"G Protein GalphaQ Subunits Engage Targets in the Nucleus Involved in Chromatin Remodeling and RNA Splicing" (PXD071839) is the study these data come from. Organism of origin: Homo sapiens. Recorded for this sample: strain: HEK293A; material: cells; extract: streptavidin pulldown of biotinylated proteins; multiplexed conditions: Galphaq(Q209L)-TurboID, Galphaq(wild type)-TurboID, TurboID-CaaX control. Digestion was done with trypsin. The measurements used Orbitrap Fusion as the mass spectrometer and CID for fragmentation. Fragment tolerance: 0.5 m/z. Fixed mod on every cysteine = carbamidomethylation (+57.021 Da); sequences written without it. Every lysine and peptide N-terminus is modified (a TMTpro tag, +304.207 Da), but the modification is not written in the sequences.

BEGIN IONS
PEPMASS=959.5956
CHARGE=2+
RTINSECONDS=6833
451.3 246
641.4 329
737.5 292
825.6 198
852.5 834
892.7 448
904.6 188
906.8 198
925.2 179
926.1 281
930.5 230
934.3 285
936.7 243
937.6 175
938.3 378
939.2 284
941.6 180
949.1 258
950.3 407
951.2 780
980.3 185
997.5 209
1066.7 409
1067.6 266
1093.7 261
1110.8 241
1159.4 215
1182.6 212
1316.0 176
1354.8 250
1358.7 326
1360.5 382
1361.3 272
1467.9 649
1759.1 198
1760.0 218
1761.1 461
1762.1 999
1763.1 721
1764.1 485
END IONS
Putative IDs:
  KDLQNFLK - 98%
Modifications: only the fixed ones | Chemical formula: C70[13C]21H151N15[15N]6O22 | Monoisotopic mass: 1917.1869 Da | Precursor mass error: -5.4 ppm | Intensity explained: 28% | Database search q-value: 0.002 | From protein: Protein S100-A9 (S100A9, P06702) | Organism: Homo sapiens | Precursor neutral mass: 1917.177 Da | Residues the ladder does not order: L3-Q4, N5-F6
Annotation: y1 (451.3), b1 (737.5), y4 (825.6), b2 (852.5), precursor-H2O 2+ (950.3), y6 (1066.7), y6 isotope (1067.6), b4 (1093.7), b6 (1354.8), b7 (1467.9)